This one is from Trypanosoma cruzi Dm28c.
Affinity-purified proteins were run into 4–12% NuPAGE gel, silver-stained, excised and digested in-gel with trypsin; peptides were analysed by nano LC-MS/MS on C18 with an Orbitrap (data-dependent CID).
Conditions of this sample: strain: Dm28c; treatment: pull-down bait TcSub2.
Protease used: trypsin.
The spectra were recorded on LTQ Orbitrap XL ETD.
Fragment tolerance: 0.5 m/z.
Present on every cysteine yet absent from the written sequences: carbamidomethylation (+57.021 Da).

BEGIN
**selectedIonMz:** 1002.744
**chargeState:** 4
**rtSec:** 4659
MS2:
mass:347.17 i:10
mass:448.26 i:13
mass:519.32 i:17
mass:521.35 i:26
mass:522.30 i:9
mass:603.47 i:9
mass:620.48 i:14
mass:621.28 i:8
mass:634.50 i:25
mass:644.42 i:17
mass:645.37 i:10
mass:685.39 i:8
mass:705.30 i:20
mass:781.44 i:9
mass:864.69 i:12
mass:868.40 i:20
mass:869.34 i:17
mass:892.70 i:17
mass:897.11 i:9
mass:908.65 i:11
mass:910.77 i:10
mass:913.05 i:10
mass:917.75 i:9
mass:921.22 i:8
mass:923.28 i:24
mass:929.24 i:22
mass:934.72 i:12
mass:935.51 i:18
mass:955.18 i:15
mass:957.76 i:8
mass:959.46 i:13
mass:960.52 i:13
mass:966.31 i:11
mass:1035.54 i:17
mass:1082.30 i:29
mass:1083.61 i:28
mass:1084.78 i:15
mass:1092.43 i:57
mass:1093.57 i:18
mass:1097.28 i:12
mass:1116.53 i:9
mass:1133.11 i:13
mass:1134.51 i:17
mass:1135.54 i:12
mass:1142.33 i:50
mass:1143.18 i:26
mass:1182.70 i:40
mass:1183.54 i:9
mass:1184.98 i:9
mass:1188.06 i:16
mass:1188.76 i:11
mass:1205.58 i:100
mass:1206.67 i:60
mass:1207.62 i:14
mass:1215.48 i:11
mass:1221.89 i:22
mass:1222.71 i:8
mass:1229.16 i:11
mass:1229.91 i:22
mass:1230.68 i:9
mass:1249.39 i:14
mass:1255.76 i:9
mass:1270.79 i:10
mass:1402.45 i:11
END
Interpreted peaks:
347.17: y3 +TAR
448.26: y4 +T
519.32: y5 +A
705.30: y7 +AD
868.40: y8 +Y
935.51: y18²⁺
1092.43: y21²⁺ +CGP
1402.45: y27²⁺
1035.54: b9
1134.51: b10 +V
1205.58: b11 +A
1182.70: y23-H2O²⁺
1116.53: b10-H2O
1133.11: b22-H2O²⁺ or y22-H2O²⁺
1142.33: b22²⁺ or y22²⁺
1135.54: b10+i
1206.67: b11+i
Proposed sequence: EILTQVFGM[Oxidation]VAPPLNVVCGPSGPTTTGWVDYADATTAR
Estimated confidence: 0.90
Molecular formula: C177H275N45O57S2 | Cleavages seen: 10 of 37 | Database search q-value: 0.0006 | Precursor neutral mass: 4006.947 Da